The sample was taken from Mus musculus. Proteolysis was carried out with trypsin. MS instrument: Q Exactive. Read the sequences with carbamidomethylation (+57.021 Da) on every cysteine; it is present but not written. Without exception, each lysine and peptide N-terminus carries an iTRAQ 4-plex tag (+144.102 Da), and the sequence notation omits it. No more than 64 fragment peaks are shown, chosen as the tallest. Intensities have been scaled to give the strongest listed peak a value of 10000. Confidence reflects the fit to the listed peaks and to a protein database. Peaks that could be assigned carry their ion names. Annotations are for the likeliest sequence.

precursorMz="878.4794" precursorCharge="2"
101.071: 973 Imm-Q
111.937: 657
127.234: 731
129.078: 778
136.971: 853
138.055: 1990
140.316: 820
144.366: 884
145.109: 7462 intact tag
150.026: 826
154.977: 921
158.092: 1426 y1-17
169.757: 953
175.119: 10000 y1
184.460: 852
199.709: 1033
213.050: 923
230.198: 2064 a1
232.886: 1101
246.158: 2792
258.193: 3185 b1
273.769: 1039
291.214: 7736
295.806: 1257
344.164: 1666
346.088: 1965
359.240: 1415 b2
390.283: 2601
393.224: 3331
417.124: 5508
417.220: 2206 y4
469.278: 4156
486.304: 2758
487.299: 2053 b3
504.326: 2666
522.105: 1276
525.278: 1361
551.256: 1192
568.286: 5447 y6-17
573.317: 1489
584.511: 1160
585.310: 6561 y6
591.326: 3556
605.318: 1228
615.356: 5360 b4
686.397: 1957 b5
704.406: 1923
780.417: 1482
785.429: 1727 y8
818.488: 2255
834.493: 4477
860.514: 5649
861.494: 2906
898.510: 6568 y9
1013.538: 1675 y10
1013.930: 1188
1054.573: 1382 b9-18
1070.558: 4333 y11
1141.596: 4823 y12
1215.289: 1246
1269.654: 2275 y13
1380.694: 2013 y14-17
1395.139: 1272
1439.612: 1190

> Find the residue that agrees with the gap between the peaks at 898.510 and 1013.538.
The residue matching the gap of 115.028 is aspartate (D), residue mass 115.027.

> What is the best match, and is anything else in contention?
LTQQAGDLTVPAGGQR
Reliability: confident

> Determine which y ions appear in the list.
y1, y4, y6, y8, y9, y10, y11, y12 and y13.

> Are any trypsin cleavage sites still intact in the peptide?
None.

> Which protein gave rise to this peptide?
Arfaptin-1 (Arfip1, G5E8V9), residues 88 to 103.

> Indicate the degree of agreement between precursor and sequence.
The m/z should be 878.4771 in theory, so the error is +2.6 ppm.